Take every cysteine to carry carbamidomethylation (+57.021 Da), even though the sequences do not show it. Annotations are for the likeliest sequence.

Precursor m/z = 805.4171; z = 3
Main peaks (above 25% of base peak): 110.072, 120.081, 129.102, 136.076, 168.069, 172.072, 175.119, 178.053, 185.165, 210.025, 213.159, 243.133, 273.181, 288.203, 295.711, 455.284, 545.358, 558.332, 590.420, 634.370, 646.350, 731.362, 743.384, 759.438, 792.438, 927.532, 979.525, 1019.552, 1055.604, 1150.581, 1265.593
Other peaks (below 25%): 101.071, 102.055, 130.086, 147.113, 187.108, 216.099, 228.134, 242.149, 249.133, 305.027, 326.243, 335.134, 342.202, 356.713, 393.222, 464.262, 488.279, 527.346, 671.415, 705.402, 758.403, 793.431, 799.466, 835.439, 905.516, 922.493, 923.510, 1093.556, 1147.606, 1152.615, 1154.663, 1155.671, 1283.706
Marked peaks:
175.119: y1
288.203: y2
488.279: y4
646.350: y6
922.493: y8
979.525: y9
1093.556: y10
1150.581: y11
1265.593: y12
759.438: b6
335.134: internal NGY
102.055: imm. E
120.081: imm. F
136.076: imm. Y
Candidate: REAFRVFDKDGNGYISAAELR, 90%
Formula: C106H164N32O33 | Cleavages seen: 10 of 20 | Measured neutral mass: 2413.229 Da | Stretches of unproven order: R1-V6, F7-K9, Y14-I15, S16-A17, A18-E19

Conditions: The sample is from Homo sapiens. Sample details: material: colon tissue; method: LC-MS/MS, Q Exactive HF. The peptide ions were fragmented by HCD.